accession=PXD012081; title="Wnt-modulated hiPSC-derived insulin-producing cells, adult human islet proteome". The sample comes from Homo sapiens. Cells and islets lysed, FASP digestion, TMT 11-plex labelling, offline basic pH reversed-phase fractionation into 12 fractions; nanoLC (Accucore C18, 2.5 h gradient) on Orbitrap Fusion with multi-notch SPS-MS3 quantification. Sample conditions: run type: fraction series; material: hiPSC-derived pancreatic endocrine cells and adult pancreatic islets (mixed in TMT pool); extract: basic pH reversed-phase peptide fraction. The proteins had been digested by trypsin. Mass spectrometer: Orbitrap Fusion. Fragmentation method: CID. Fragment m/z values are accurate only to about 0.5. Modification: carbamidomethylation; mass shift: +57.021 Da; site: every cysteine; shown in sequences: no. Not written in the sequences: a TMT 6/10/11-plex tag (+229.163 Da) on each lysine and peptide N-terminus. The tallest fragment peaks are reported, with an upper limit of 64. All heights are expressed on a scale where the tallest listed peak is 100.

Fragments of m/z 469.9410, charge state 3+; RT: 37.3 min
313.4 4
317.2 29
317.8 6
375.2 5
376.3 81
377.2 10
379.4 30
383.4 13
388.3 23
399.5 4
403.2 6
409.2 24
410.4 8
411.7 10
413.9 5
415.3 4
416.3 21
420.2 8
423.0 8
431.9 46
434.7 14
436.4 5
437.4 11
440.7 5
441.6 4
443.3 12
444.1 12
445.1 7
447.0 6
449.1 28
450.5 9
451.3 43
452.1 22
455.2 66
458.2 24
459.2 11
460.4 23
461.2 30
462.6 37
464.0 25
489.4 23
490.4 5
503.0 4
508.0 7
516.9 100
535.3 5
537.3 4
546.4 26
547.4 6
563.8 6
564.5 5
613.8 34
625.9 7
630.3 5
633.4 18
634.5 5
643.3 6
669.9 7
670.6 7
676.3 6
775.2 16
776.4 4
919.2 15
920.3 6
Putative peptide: SEETVSGLK [99%]
Formula: C55[13C]8H108N12[15N]2O21; Precursor error: -0.8 ppm; Matched intensity: 47%; Bonds covered: 5 of 8; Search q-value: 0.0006
Fragment matches: 376.3 [y1 +K], 489.4 [y2 +L], 546.4 [y3 +G], 633.4 [y4 +S], 676.3 [b4], 388.3 [b5++ +V], 431.9 [b6++ +S], 460.4 [b7++ +G], 516.9 [b8++ +L], 379.4 [b5-H2O++], 451.3 [b7-H2O++], 317.2 [b1 or y4++], 464.0 [prec-H2O+++], 377.2 [y1 isotope], 490.4 [y2 isotope], 547.4 [y3 isotope], 634.5 [y4 isotope]